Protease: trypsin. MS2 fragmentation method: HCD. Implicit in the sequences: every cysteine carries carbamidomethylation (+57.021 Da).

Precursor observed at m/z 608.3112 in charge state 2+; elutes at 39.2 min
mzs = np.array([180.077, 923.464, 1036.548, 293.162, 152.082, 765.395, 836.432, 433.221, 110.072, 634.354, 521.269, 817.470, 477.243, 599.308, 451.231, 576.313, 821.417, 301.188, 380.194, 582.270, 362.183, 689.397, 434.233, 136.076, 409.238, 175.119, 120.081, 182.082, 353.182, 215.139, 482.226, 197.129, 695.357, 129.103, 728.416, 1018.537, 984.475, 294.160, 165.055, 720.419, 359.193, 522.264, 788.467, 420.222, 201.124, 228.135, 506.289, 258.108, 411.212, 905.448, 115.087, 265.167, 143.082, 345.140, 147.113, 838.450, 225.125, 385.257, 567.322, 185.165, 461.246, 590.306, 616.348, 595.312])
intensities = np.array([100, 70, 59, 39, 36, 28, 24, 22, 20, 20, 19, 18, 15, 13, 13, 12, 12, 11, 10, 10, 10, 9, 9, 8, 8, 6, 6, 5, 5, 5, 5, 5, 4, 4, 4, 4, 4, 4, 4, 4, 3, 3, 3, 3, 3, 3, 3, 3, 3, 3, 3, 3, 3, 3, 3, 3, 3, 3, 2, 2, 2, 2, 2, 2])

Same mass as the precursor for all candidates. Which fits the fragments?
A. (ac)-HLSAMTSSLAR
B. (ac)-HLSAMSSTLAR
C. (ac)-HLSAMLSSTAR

C, peptide (ac)-HLSAMLSSTAR. For the b and y ions, the match counts are 11 for A, 11 for B and 14 for C.

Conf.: confident
Marked peaks: 110.072 is immonium H, 152.082 is a_1, 175.119 is y_1, 180.077 is b_1, 201.124 is internal-LS, 265.167 is a_2, 293.162 is b_2, 362.183 is b_3-H2O, 380.194 is b_3, 433.221 is b_4-H2O, 434.233 is y_4, 451.231 is b_4, 521.269 is y_5, 582.270 is b_5, 599.308 is precursor-H2O++, 616.348 is y_6-H2O, 634.354 is y_6, 695.357 is b_6, 765.395 is y_7, 836.432 is y_8, 905.448 is y_9-H2O, 923.464 is y_9, 1018.537 is y_10-H2O, 1036.548 is y_10